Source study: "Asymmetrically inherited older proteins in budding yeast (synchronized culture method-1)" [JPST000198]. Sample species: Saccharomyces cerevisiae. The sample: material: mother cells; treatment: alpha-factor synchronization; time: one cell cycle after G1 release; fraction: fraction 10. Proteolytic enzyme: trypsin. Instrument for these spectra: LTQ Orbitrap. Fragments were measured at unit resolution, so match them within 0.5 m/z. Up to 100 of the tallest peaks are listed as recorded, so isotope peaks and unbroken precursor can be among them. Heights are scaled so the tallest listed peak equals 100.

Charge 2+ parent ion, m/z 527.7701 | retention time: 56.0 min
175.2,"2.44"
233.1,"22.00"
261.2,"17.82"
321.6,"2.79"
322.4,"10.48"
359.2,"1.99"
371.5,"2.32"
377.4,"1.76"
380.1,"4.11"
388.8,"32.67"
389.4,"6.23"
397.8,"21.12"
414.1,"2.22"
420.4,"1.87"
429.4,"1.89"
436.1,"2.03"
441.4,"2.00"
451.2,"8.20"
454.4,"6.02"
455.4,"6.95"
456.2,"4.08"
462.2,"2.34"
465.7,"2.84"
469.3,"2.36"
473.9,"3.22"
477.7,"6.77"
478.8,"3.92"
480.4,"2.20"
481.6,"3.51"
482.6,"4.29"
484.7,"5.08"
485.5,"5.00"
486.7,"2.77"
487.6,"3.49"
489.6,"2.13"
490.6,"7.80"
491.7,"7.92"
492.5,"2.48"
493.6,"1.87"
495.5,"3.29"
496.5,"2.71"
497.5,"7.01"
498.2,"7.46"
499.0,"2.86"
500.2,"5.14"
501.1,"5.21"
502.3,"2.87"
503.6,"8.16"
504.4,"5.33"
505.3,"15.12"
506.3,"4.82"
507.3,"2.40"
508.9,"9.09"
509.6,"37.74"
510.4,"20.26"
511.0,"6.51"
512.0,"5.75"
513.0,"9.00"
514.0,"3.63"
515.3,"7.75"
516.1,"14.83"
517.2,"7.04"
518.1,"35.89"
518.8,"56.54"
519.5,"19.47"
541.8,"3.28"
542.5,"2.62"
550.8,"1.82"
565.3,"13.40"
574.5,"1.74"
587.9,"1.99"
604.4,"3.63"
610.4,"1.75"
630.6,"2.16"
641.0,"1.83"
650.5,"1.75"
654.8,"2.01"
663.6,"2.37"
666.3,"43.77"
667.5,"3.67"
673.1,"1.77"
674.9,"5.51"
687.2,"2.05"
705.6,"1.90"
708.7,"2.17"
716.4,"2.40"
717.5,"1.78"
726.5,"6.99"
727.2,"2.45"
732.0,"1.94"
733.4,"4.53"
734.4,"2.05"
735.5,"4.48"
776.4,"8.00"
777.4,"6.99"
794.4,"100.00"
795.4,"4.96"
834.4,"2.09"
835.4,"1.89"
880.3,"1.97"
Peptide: FIQTNEFR [99%]
Modified residues: none
Calculated mass: 1053.5243 Da
Explained intensity: 45%
Backbone bonds with an ion: 6 of 7
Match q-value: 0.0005
From protein: Vacuolar-sorting protein BRO1 (BRO1, P48582)
Organism: Saccharomyces cerevisiae
Fragment ions: 175.2 (y1), 322.4 (y2), 451.2 (y3), 565.3 (y4), 666.3 (y5), 794.4 (y6), 397.8 (y6++), 261.2 (b2), 604.4 (b5), 733.4 (b6), 776.4 (y6-H2O), 388.8 (y6-H2O++), 716.4 (b6-NH3), 233.1 (a2), 518.8 (prec-H2O++), 667.5 (y5 13C), 734.4 (b6 13C), 795.4 (y6 13C)